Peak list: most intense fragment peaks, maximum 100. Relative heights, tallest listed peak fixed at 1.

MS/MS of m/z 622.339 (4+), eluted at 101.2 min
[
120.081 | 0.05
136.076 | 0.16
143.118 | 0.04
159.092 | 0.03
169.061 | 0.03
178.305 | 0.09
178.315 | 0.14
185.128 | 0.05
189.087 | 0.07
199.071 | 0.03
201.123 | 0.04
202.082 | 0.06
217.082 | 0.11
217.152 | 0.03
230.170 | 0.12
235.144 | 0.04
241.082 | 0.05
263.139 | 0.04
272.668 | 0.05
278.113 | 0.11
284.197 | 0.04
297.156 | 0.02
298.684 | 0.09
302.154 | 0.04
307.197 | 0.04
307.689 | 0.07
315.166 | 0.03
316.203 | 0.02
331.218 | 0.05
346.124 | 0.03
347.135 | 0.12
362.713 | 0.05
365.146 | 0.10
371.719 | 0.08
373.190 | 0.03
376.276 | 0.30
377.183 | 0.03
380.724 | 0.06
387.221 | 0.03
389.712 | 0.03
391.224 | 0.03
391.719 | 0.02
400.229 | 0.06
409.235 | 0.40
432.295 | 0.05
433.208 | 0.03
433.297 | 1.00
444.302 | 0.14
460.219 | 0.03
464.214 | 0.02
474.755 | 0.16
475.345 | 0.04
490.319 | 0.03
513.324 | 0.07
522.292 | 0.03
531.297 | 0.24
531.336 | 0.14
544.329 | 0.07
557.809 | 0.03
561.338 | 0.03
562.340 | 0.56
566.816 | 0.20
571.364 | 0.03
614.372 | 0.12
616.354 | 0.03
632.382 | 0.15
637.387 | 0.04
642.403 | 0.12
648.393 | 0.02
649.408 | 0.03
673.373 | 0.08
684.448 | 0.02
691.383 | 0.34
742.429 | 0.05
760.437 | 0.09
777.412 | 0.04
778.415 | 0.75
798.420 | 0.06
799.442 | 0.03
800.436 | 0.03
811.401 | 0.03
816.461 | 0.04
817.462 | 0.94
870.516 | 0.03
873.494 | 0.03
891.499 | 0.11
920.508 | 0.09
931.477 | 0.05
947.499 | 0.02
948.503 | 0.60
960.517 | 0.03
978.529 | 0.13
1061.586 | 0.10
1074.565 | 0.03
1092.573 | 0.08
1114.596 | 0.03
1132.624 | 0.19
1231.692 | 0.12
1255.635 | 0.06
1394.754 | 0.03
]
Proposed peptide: [TMT6plex]-TISTQGMLAVYNSLSEEGK[TMT6plex] - very high
Formula: C102[13C]8H182N24[15N]2O36S; Calculated mass: 2485.3140 Da; Bond coverage: 18 of 18; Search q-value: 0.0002; Protein match: Ketol-acid reductoisomerase, chloroplastic (At3g58610, Q05758); Residues: 357-375; Neutral mass: 2485.327 Da
Annotated peaks: 376.276: y1 +K[TMT6plex]; 433.297: y2 +G; 217.152: y2++; 562.340: y3 +E; 691.383: y4 +E; 778.415: y5 +S; 389.712: y5++; 891.499: y6 +L; 978.529: y7 +S; 1092.573: y8 +N; 1255.635: y9 +Y; 331.218: b1 +[TMT6plex]-T; 444.302: b2 +I; 531.336: b3 +S; 632.382: b4 +T; 760.437: b5 +Q; 817.462: b6 +G; 948.503: b7 +M; 1061.586: b8 +L; 1132.624: b9 +A; 1231.692: b10 +V; 1394.754: b11 +Y; 544.329: y3-H2O; 272.668: y3-H2O++; 673.373: y4-H2O; 873.494: y6-H2O; 960.517: y7-H2O; 1074.565: y8-H2O; 513.324: b3-H2O; 614.372: b4-H2O; 742.429: b5-H2O; 800.436: b6-NH3; 931.477: b7-NH3; 920.508: a7; 185.128: int(LA); 189.087: int(ST); 199.071: int(SE-H2O); 201.123: int(IS); 202.082: int(NS); 217.082: int(SE); 235.144: int(VY-CO); 263.139: int(VY); 278.113: int(YN); 284.197: int(LAV); 297.156: int(NSL-H2O); 302.154: int(GML); 315.166: int(NSL); 346.124: int(SEE); 347.135: int(YNS-H2O); 365.146: int(YNS); 373.190: int(GMLA); 377.183: int(VYN); 464.214: int(VYNS); 136.076: imm Y; 230.170: cleaved tag

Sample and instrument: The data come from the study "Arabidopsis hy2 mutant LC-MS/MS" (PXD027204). Organism(s): Arabidopsis thaliana. Sample details: strain: Col-4; material: seedlings; genotype: wild type; medium: half-strength Murashige and Skoog, 1% sucrose, agar; fraction: 5. The peptides result from digestion with trypsin. Which instrument and fragmentation? Orbitrap Fusion Lumos and HCD.